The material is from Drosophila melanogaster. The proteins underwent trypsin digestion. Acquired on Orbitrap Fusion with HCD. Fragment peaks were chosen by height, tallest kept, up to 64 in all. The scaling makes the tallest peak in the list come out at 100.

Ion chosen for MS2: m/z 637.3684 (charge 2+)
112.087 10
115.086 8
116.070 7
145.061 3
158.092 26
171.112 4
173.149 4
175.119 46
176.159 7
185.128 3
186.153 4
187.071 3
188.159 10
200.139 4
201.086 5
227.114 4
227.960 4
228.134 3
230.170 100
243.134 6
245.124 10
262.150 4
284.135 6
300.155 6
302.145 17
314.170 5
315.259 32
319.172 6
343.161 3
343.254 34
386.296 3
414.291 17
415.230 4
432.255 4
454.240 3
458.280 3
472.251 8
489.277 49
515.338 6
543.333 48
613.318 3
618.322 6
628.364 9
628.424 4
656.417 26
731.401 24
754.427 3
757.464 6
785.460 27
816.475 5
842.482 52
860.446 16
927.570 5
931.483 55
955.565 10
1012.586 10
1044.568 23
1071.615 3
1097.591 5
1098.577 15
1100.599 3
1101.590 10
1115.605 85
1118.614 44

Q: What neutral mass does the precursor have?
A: 1272.722 Da, which is the difference m/z − 1.00728 multiplied by 2.

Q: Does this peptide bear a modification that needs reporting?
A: Yes, a TMT 6/10/11-plex tag on the N-terminus.

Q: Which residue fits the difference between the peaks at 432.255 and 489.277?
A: The gap comes to 57.022. The residue that fits is glycine (G), residue mass 57.021.

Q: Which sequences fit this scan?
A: (+229.16)-IAELEGLGSR (confidence 99%)

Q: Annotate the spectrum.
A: y1 (175.119) | y2 (262.150) | y3 (319.172) | y4 (432.255) | y5 (489.277) | y6 (618.322) | y7 (731.401) | y8 (860.446) | y9 (931.483) | b1 (343.254) | b2 (414.291) | b3 (543.333) | b4 (656.417) | b5 (785.460) | b6 (842.482) | b7 (955.565) | b8 (1012.586) | y1-NH3 (158.092) | y2-NH3 (245.124) | y3-NH3 (302.145) | y4-NH3 (415.230) | y5-NH3 (472.251) | a1 (315.259) | a2 (386.296) | a3 (515.338) | a4 (628.424) | a5 (757.464) | a7 (927.570) | parent-H2O++ (628.364) | int. GS (145.061) | int. GL (171.112) | int. EG (187.071) | int. AE (201.086) | int. GLG (228.134) | int. EL (243.134) | int. LEG (300.155) | int. AEL (314.170) | imm. R-NH3 (112.087) | tag ion (230.170)

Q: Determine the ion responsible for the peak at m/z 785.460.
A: m/z 785.460 corresponds to b5, i.e. the first 5 residues (IAELE), charge 1+.